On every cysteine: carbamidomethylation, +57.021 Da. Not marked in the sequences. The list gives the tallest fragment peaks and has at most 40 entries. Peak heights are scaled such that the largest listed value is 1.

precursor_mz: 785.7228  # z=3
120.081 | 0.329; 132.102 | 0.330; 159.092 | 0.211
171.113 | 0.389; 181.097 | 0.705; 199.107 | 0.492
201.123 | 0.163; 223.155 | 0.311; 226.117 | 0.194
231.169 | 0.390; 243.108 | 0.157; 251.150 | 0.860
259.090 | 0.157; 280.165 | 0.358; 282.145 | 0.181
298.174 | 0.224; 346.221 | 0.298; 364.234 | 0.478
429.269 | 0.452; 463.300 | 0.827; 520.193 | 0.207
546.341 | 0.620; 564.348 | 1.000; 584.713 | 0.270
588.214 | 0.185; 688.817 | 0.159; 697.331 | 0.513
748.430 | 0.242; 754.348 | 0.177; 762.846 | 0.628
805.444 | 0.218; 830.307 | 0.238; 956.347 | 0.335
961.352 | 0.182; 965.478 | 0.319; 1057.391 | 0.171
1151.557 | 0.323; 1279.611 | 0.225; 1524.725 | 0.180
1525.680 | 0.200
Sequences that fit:
1. HLIVTPSGCGEQNMIGMTPTVI, 99%
Theoretical neutral mass: 2354.1433 Da
Mass error: +1.4 ppm
Explained intensity: 78%
Bond coverage: 14 of 21
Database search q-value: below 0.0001
Species: Homo sapiens
Measured neutral mass: 2354.147 Da
Annotated peaks:
ion	m/z
y1	132.102
int IG	171.113
int TP-H2O	181.097
int TP	199.107
int VT	201.123
a2	223.155
y2	231.169
int QN	243.108
b2	251.150
int VTP-H2O	280.165
int VTP	298.174
b3-H2O	346.221
b3	364.234
y4	429.269
b4	463.300
b5-H2O	546.341
b5	564.348
b13-NH3^2	688.817
b13^2	697.331
b7	748.430
b14-NH3^2	754.348
b14^2	762.846
b8	805.444
b9	965.478
b11	1151.557
b12	1279.611

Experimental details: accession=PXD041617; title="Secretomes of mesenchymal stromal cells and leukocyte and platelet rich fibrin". In terms of species, the sample is from Homo sapiens. The sample: material: L-PRF conditioned medium; extract: conditioned medium, 3 kDa ultrafiltration. The sample was digested using trypsin. Recorded with HCD fragmentation (instrument: LTQ Orbitrap Elite).